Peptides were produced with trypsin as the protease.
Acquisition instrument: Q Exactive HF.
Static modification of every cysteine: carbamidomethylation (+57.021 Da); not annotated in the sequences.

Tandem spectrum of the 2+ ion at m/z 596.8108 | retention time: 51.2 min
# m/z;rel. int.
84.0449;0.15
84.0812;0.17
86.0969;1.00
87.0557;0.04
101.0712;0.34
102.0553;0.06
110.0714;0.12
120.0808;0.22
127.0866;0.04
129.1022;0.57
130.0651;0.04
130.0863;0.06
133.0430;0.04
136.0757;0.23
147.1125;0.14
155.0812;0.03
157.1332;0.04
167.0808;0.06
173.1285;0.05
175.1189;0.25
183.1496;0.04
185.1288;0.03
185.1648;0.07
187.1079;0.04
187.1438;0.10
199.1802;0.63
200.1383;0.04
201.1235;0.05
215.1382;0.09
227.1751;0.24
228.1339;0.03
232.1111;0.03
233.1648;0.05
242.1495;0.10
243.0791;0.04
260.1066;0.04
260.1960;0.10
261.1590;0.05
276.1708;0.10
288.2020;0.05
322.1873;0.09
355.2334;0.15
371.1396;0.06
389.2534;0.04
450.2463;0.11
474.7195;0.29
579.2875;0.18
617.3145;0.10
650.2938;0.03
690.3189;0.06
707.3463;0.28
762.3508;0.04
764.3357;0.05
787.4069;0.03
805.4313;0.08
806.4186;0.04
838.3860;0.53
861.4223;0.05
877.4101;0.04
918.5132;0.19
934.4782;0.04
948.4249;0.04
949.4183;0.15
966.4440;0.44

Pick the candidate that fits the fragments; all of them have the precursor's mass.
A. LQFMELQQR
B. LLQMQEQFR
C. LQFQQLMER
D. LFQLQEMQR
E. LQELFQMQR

B; LLQMQEQFR.

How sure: very high
Identified fragments: 175.12 (y1), 322.19 (y2), 450.25 (y3), 579.29 (y4), 707.35 (y5), 838.39 (y6), 966.44 (y7), 227.18 (b2), 355.23 (b3), 690.32 (y5-NH3), 949.42 (y7-NH3), 474.72 (y7-H2O++), 199.18 (a2), 232.11 (internal-QM-CO), 242.15 (internal-LQ), 260.11 (internal-QM), 84.04 (Imm-E-H2O), 86.10 (Imm-L/I), 101.07 (Imm-Q), 102.06 (Imm-E), 120.08 (Imm-F)